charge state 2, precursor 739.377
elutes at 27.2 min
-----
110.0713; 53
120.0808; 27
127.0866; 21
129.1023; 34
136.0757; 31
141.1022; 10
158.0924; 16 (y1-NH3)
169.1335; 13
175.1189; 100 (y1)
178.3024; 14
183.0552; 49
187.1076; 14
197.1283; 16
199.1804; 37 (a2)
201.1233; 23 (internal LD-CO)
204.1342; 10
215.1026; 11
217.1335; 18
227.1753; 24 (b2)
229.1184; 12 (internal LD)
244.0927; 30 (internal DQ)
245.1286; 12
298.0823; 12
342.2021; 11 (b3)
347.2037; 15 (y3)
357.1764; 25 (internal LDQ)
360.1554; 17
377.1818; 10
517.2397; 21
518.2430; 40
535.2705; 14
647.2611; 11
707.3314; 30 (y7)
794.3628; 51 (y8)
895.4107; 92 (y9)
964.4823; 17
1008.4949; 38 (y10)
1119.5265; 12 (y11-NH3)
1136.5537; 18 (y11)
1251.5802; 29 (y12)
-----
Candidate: ILDQLTSGSSEATR - confident
Monoisotopic mass: 1476.7420 Da; Bonds covered: 8 of 13; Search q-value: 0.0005; Precursor neutral mass: 1476.739 Da; Cleavage: one end was not made by the enzyme; Order not shown by the fragments: G8-E11, A12-T13

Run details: The sample under study is from Scylla paramamosain. Enzymatic digestion was performed using trypsin. Acquired on Orbitrap Fusion Lumos with HCD.